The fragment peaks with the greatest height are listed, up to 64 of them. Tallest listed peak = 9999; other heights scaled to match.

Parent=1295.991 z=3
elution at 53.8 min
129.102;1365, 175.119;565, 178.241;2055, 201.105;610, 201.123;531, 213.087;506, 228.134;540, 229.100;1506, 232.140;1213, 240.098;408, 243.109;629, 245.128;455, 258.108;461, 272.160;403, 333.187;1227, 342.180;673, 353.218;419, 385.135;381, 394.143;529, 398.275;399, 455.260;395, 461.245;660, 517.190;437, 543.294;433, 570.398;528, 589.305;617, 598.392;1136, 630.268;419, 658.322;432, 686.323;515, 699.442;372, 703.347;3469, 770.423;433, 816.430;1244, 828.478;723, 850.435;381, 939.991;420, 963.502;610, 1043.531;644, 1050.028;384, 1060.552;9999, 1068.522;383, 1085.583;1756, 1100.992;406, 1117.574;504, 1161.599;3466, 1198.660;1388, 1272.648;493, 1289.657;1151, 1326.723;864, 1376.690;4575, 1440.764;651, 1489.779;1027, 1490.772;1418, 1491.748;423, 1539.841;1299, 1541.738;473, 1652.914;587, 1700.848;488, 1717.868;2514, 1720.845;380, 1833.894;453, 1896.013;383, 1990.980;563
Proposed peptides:
- KVGLTVTEQELQNVLNEGTDPMLSQTPFINQQTGR, confident
Matched intensity: 84%
Cleavages seen: 25 of 34
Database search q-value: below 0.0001
Observed mass: 3884.951 Da
Peak assignments:
- 175.119: y1+
- 232.140: y2+
- 333.187: y3+
- 461.245: y4+
- 589.305: y5+
- 703.347: y6+
- 816.430: y7+
- 963.502: y8+
- 1060.552: y9+
- 1161.599: y10+
- 1289.657: y11+
- 1376.690: y12+
- 1489.779: y13+
- 1717.868: y15+
- 1990.980: y18+
- 398.275: b4+
- 598.392: b6+
- 699.442: b7+
- 828.478: b8+
- 1085.583: b10+
- 543.294: b10++
- 1198.660: b11+
- 1326.723: b12+
- 1440.764: b13+
- 1539.841: b14+
- 770.423: b14++
- 1652.914: b15+
- 1896.013: b17+
- 686.323: y6-NH3+
- 1043.531: y9-NH3+
- 1700.848: y15-NH3+
- 850.435: y15-H2O++
- 939.991: b17-NH3++
- 570.398: a6+
- 201.105: internal PM-CO
- 201.123: internal TV
- 213.087: internal DP
- 228.134: internal LN
- 229.100: internal PM
- 240.098: internal EQ-H2O
- 243.109: internal QN
- 245.128: internal PF
- 258.108: internal EQ
- 272.160: internal GLT
- 455.260: internal LQNV
- 658.322: internal PMLSQT
- 1490.772: y13+ 13C

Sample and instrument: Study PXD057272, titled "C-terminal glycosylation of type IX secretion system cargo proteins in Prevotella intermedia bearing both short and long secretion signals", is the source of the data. The biological source of the sample is Prevotella intermedia ATCC 25611 = DSM 20706. Protein digestion was performed with trypsin. Analysis was carried out on Orbitrap Fusion Lumos.